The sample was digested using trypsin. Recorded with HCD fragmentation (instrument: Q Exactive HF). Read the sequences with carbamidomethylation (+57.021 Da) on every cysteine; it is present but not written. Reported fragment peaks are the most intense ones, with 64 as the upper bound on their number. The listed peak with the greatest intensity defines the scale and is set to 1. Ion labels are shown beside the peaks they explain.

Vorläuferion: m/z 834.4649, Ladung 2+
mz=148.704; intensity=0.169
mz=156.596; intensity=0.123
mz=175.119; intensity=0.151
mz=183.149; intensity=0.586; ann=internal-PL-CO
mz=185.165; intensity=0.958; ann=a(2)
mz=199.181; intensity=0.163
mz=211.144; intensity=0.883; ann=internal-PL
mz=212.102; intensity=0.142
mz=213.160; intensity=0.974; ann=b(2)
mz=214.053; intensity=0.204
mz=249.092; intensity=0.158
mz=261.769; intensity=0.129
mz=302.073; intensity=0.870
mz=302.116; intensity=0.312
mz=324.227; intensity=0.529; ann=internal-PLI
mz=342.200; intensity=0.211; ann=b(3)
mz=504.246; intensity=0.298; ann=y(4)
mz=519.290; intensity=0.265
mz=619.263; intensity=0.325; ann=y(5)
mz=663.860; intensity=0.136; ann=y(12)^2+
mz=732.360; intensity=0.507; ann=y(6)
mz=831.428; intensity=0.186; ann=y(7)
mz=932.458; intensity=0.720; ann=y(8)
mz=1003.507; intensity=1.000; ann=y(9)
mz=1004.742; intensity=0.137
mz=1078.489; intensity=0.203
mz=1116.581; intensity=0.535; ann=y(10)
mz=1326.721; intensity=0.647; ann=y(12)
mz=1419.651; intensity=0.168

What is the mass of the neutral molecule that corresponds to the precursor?
A neutral mass of 1666.915 Da follows from (m/z − 1.00728) × 2.

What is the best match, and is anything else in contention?
1. VLEPLIATVLDNNEK (secure, 99%)

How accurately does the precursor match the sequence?
The m/z calculates to 834.4644, so the error is +0.7 ppm.

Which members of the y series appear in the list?
y4, y5, y6, y7, y8, y9, y10 and y12.

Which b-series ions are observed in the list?
b2 and b3.